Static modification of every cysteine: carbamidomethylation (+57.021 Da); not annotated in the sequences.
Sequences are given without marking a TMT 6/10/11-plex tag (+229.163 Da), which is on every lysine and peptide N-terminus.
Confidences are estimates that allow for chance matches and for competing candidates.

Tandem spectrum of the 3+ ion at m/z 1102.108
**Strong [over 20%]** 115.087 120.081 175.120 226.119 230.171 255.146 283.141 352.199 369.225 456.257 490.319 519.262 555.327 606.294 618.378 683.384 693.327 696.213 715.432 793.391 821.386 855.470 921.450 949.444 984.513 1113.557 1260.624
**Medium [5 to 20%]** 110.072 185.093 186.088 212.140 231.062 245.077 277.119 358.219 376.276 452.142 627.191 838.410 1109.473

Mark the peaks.
175.120,y(1) +R
369.225,y(3) +PP
456.257,y(4) +S
555.327,y(5) +V
683.384,y(6) +Q
855.470,y(8) +TA
984.513,y(9) +E
1113.557,y(10) +E
1260.624,y(11) +F
519.262,b(3) +SSD
606.294,b(4) +S
693.327,b(5) +S
821.386,b(6) +Q
949.444,b(7) +Q
1109.473,b(8) +C
255.146,y(2)-NH3
352.199,y(3)-NH3
793.391,a(6)
921.450,a(7)
185.093,internal SP
245.077,internal ED
277.119,internal FE
120.081,imm. F
230.171,tag ion

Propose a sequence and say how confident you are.
SSDSSQQCS[Phospho]S[Phospho]EDEDIFEETAQVSPPR, 99%

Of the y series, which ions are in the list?
y1, y3, y4, y5, y6, y8, y9, y10 and y11.